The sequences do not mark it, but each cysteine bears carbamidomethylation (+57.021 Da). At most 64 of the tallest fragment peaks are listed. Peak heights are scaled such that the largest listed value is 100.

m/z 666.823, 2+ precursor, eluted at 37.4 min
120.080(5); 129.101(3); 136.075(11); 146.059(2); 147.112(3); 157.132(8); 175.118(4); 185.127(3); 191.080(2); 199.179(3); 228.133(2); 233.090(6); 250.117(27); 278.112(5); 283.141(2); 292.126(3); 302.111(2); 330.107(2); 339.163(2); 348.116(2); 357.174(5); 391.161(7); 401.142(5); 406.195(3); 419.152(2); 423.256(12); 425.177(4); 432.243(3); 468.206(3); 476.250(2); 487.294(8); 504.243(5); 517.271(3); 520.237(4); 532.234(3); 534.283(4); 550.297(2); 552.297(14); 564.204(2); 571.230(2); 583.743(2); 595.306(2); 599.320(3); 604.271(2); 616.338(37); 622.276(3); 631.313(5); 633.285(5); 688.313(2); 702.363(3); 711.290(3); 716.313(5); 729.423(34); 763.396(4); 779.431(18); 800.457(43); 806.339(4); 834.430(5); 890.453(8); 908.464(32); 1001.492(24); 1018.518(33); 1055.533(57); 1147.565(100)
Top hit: NYFENIEYLK
Match confidence: high
Molecular formula: C63H89N13O19 | Matched intensity: 34% | Bond coverage: 5 of 9 | Source protein: MTHFR SAM-binding regulatory domain-containing protein (PPAR00522_LOCUS14581, A0A7S0YJX9) | Residues: 171-180
Marked peaks:
120.080 F immonium
129.101 y1-H2O
136.075 Y immonium
147.112 y1
250.117 a2
278.112 b2
339.163 ENI-H2O internal
357.174 ENI internal
391.161 FEN internal
406.195 IEY internal
423.256 y3
425.177 b3
504.243 FENI internal
520.237 NIEY internal
534.283 y4-H2O
552.297 y4
890.453 y7-H2O
908.464 y7
1055.533 y8

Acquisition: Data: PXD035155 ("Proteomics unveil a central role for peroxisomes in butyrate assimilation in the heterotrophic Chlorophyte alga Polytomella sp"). The sample is from Polytomella sp. SAG 198.80. Conditions of this sample: strain: SAG 198.80; material: cells; medium: HAP medium with acetate (1 gC/L); time: exponential growth phase. Protease for the digest: trypsin. MS instrument: Q Exactive HF.